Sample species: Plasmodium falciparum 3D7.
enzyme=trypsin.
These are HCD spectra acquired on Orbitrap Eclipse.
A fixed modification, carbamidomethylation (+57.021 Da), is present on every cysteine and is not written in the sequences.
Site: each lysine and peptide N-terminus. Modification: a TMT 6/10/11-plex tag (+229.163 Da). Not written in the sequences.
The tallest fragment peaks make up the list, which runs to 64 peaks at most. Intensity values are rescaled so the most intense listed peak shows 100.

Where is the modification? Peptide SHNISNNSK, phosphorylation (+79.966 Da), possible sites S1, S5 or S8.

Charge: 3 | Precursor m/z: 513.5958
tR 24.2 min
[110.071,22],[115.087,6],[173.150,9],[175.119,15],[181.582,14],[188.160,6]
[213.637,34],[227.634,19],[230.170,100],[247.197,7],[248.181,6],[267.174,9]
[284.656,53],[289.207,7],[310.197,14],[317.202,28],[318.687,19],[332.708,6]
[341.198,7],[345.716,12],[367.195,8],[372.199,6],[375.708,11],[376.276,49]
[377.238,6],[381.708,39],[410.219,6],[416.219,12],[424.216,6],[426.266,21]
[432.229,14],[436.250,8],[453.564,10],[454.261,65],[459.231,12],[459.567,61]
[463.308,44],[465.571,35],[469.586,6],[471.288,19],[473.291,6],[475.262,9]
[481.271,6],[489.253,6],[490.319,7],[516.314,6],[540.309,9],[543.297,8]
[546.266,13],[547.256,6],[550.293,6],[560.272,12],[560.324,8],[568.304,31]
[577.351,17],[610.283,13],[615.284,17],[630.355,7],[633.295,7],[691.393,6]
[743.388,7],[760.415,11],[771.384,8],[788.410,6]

Site: S5. Peptide: SHNIS[Phospho]NNSK. The observation of y2 at 463.308, y3 at 577.351 and y4 at 691.393 is consistent with S5 and inconsistent with S8. Putting the modification on S5 matches b3^2+ at 284.656, b2 at 454.261 and b3 at 568.304; putting it on S1 does not.

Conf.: very high
Labelled peaks:
immonium H: 110.071
b2^2+: 227.634
cleaved tag: 230.170
b3^2+: 284.656
a1: 289.207
b1: 317.202
b4^2+: 341.198
b5-H3PO4^2+: 375.708
y1: 376.276
a2: 426.266
b2-H2O: 436.250
b2: 454.261
y2: 463.308
a3: 540.309
b3-H2O: 550.293
y3-NH3: 560.324
b3: 568.304
y3: 577.351
y4: 691.393
y5-H3PO4: 760.415